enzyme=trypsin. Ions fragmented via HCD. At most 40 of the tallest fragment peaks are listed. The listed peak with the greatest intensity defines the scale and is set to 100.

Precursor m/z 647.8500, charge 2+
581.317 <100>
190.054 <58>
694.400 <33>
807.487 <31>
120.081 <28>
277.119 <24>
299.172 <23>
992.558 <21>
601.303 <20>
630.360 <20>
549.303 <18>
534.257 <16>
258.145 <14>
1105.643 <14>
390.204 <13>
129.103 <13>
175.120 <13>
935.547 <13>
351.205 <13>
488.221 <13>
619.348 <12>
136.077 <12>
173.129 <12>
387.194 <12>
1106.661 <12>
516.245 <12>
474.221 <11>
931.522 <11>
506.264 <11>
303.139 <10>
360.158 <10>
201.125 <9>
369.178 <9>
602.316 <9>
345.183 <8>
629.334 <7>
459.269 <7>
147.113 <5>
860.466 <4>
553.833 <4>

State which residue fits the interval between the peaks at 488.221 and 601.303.
Taking the difference yields 113.082, in agreement with leucine or isoleucine (L/I), residue mass 113.084.

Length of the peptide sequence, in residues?
11 residues long.

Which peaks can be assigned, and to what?
175.120  y1
190.054  b1
299.172  internal LGQ
303.139  b2
360.158  b3
459.269  y8-H2O++
488.221  b4
581.317  y5
601.303  b5
694.400  y6
807.487  y7
935.547  y8
992.558  y9
1105.643  y10

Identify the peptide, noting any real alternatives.
  (ac)-M(ox)LGQLLPHTAR 99%

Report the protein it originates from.
Protein FAM216A (FAM216A, Q8WUB2), residues 1 to 11.

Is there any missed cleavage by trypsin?
No site was missed.

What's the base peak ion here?
m/z 581.317 is assigned as y5, that is, the last 5 residues (PHTAR), charge 1+.

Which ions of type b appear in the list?
b1, b2, b3, b4 and b5.